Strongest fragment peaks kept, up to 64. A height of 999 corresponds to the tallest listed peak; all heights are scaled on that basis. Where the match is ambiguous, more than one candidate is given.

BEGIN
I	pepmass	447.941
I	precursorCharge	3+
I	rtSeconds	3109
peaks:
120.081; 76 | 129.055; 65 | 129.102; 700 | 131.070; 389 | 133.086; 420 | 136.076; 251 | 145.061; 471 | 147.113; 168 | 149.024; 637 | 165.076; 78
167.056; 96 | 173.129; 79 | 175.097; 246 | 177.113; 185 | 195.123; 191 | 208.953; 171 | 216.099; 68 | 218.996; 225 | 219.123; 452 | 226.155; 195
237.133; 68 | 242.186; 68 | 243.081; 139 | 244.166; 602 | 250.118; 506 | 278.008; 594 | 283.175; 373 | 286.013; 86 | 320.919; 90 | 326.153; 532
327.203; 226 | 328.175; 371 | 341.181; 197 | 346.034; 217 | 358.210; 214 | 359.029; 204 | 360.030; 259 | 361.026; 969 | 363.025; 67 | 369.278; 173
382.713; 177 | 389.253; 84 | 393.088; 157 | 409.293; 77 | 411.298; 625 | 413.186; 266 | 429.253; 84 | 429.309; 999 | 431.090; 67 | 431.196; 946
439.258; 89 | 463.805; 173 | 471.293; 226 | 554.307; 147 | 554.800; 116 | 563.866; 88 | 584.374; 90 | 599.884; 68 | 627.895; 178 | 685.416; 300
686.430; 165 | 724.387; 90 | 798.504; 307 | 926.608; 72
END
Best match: SGASLKLTLLNPK, very high
PTMs: none
Monoisotopic mass: 1340.8028 Da
Share of listed intensity explained: 24%
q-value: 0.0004
Species: Homo sapiens
Order not shown by the fragments: S4-L5
Peak assignments: 147.11 = y_1+; 244.17 = y_2+; 358.21 = y_3+; 471.29 = y_4+; 584.37 = y_5+; 685.42 = y_6+; 798.50 = y_7+; 926.61 = y_8+; 463.81 = y_8++; 563.87 = y_10++; 627.90 = y_12++; 145.06 = b_2+; 216.10 = b_3+; 129.10 = y_1-H2O+; 226.16 = y_2-H2O+; 341.18 = y_3-NH3+

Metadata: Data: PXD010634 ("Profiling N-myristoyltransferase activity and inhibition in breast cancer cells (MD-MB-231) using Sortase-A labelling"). Taxon: Homo sapiens. Sample conditions: strain: MDA-MB-231; material: cell lysate; treatment: IMP-1088 (NMT inhibitor); dose: 100 nM; time: 24 h; medium: low-glucose DMEM with 10% FBS; extract: no SrtA control, biotin peptide enrichment. The digest was prepared with trypsin. For these measurements the instrument was Q Exactive and fragmentation was done by HCD.